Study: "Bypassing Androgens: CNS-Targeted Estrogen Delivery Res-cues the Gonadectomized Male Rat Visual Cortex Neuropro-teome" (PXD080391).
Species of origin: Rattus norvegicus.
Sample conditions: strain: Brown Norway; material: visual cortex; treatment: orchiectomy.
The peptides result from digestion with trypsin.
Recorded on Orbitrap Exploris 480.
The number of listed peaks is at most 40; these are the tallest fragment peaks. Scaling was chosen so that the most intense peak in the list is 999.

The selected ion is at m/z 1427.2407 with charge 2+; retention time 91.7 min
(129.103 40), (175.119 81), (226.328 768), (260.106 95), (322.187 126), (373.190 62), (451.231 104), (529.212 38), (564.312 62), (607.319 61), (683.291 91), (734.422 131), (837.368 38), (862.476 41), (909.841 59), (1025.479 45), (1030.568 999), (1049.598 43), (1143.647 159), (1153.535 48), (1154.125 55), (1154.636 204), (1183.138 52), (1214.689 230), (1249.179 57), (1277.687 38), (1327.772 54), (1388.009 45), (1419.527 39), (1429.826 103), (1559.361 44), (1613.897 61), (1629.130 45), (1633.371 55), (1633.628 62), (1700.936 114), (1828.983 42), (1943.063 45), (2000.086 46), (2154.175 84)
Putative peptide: GGGGFGGGPGPGGLQSGQTIALPAQGLIEFR
Confidence: strong, 90%
Modifications: none | Chemical formula: C126H197N37O39 | Calculated mass: 2852.4569 Da | Error: +3.5 ppm | Share of listed intensity explained: 55% | Bond coverage: 14 of 30 | Precursor neutral mass: 2852.467 Da
Fragment assignments: y1 at 175.119, y2 at 322.187, y3 at 451.231, y4 at 564.312, y6 at 734.422, y7 at 862.476, y9 at 1030.568, y10 at 1143.647, y11 at 1214.689, y12 at 1327.772, y15 at 1613.897, y16 at 1700.936, y17 at 1828.983, y23²⁺ at 1154.125, b14 at 1025.479, b15 at 1153.535, b8-H2O at 529.212, b10-H2O at 683.291, b12-H2O at 837.368